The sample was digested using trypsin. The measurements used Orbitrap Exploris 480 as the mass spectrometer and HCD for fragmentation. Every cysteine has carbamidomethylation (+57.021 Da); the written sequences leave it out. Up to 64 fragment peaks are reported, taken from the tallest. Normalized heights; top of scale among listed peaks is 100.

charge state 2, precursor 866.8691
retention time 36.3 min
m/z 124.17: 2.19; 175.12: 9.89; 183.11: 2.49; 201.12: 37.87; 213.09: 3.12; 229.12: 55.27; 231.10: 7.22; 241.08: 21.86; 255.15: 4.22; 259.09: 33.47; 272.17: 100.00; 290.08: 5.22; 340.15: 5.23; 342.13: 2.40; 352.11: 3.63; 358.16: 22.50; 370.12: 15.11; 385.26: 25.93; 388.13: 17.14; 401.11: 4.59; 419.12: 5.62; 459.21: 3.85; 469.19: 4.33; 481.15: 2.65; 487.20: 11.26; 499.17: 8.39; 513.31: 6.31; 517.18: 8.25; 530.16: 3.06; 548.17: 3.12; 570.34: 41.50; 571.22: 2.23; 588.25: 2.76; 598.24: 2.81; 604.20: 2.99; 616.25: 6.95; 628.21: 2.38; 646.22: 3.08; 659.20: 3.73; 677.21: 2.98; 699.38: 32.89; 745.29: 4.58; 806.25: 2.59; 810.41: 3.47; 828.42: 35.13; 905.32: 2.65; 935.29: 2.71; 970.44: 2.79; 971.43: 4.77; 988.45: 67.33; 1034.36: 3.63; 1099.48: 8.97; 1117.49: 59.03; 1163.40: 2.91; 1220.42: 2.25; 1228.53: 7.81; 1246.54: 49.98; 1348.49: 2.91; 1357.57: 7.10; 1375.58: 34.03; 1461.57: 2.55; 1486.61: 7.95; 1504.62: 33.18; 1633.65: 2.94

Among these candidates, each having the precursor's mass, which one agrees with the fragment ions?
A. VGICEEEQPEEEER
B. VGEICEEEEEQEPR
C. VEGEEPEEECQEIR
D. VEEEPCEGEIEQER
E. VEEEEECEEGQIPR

VEEEEECEEGQIPR, listed as E.

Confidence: secure
Peak labels:
y2	272.17
y8	988.45
y9	1117.49
b2	229.12
y10	1246.54
y5	570.34
a2	201.12
y7	828.42
y11	1375.58
int(EE)	259.09
y12	1504.62
y6	699.38
y3	385.26
b3	358.16
int(EE-H2O)	241.08
int(EEE)	388.13
int(EEE-H2O)	370.12
b4	487.20
y1	175.12
y9-H2O	1099.48
int(EEEE)	517.18
y12-H2O	1486.61
y10-H2O	1228.53
int(EE-CO)	231.10
y11-H2O	1357.57
b5	616.25
y4	513.31
int(EEC)	419.12
b3-H2O	340.15
int(EC)	290.08
y8-NH3	971.43
int(EEC-H2O)	401.11
b6	745.29
b4-H2O	469.19
y2-NH3	255.15
a4	459.21
b8	1034.36
y7-H2O	810.41
int(EEEC)	548.17
y13	1633.65
b11	1348.49
b9	1163.40
b5-H2O	598.24
y8-H2O	970.44
a5	588.25
b7	905.32
b12	1461.57
b10	1220.42